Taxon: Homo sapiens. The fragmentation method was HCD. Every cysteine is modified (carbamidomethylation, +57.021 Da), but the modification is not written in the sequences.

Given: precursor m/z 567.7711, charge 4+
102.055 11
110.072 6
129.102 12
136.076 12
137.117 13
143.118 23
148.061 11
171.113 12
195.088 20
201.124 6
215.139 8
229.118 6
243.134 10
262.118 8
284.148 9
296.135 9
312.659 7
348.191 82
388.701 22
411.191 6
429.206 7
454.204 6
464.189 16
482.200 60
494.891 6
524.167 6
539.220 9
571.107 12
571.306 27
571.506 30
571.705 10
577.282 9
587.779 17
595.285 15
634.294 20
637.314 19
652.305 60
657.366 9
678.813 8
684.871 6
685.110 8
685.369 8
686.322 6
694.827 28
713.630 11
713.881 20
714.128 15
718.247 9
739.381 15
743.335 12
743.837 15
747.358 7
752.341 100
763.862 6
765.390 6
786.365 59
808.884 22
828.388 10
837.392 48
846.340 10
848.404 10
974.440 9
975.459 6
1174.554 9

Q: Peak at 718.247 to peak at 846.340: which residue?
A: It works out to 128.093, which fits lysine (K) (residue mass 128.095).

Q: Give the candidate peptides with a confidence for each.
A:
* GHTGEIGLDDVSLKKGHCSEE (99%)

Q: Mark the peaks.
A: 148.061 = y1, 524.167 = y4, 718.247 = y6, 846.340 = y7, 974.440 = y8, 1174.554 = y10, 587.779 = y10^2+, 637.314 = y11^2+, 694.827 = y12^2+, 752.341 = y13^2+, 808.884 = y14^2+, 837.392 = y15^2+, 195.088 = b2, 296.135 = b3, 482.200 = b5, 595.285 = b6, 652.305 = b7, 765.390 = b8, 743.335 = y13-18^2+, 828.388 = y15-18^2+, 464.189 = b5-18, 634.294 = b7-18, 454.204 = a5, 143.118 = internal IG-28, 171.113 = internal IG, 201.124 = internal SL, 215.139 = internal EI-28, 229.118 = internal LD, 243.134 = internal EI, 102.055 = immonium E, 110.072 = immonium H, 743.837 = y13-18^2+ isotope

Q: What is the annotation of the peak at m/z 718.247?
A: At m/z 718.247 the ion is y6, which denotes the last 6 residues (GHCSEE), charge 1+.

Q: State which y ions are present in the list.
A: y1, y4, y6, y7, y8, y10, y11, y12, y13, y14 and y15.